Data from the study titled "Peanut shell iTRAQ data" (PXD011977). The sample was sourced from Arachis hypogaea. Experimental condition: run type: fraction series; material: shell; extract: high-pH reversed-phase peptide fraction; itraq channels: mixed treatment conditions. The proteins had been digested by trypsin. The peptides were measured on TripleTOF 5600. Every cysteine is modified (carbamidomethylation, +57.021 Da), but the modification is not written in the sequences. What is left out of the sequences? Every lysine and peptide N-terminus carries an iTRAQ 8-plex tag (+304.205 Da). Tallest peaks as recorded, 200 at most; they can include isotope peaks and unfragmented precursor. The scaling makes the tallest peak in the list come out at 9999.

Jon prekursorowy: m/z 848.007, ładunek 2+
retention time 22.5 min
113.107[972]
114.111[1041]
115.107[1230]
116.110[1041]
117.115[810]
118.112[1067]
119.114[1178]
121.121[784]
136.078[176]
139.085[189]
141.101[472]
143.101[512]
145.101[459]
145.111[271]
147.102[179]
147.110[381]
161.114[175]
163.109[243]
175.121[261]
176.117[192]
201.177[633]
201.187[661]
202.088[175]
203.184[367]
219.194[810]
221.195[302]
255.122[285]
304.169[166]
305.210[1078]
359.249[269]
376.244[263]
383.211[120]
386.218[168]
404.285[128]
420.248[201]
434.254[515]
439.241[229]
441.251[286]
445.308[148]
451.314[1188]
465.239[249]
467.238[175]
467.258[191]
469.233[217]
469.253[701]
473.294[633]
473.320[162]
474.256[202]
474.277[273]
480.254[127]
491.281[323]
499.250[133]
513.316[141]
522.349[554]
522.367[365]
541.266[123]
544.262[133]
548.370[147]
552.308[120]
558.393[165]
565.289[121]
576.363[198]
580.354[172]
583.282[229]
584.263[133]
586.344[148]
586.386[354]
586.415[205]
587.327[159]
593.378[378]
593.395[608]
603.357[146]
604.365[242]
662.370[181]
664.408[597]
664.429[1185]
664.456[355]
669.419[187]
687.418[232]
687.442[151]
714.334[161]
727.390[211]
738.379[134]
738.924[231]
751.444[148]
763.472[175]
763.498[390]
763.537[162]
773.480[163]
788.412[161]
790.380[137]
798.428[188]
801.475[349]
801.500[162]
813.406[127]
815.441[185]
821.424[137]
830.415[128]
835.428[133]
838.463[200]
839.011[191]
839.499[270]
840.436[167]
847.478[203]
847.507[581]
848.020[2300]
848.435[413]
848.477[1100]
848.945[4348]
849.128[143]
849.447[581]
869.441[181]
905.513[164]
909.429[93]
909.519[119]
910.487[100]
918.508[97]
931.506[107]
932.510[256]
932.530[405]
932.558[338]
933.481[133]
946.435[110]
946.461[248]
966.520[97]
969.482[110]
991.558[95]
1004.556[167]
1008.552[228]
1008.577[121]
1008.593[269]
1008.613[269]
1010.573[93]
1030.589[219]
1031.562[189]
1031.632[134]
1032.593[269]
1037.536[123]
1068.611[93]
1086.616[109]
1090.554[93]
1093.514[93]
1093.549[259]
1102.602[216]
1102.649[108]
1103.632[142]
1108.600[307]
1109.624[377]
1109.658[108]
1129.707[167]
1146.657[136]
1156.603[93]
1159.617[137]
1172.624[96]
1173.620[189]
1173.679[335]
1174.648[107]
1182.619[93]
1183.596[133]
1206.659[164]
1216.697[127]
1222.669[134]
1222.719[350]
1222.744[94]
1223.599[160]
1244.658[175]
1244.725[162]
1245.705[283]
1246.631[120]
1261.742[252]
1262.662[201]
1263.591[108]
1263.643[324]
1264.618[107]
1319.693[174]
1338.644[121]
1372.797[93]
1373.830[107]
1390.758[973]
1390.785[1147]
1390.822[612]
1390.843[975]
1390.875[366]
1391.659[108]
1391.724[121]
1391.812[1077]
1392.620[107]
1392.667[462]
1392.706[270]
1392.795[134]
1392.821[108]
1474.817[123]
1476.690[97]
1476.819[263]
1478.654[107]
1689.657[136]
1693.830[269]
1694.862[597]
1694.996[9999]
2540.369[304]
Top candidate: PALTNMVAAAK
Match confidence: 99%
Close rivals: none close
Molecular formula: C61[13C]14H131N19[15N]2O20S | Monoisotopic mass: 1694.0010 Da | Cleavages seen: 9 of 10
Assigned peaks: 113.107 = tag reporter, 114.111 = tag reporter, 115.107 = tag reporter, 116.110 = tag reporter, 117.115 = tag reporter, 118.112 = tag reporter, 119.114 = tag reporter, 121.121 = tag reporter, 305.210 = whole tag, 445.308 = a2, 451.314 = y1, 473.294 = b2, 522.349 = y2, 558.393 = a3, 576.363 = y3-NH3, 586.386 = b3, 593.395 = y3, 603.357 = y9-NH3^2, 664.429 = y4, 669.419 = b4-H2O, 687.442 = b4, 763.498 = y5, 773.480 = a5, 801.475 = b5, 839.011 = precursor-H2O^2, 839.499 = precursor-NH3^2, 932.510 = b6, 991.558 = y7-NH3, 1008.593 = y7, 1102.602 = b8, 1109.624 = y8, 1173.679 = b9, 1222.719 = y9, 1694.996 = precursor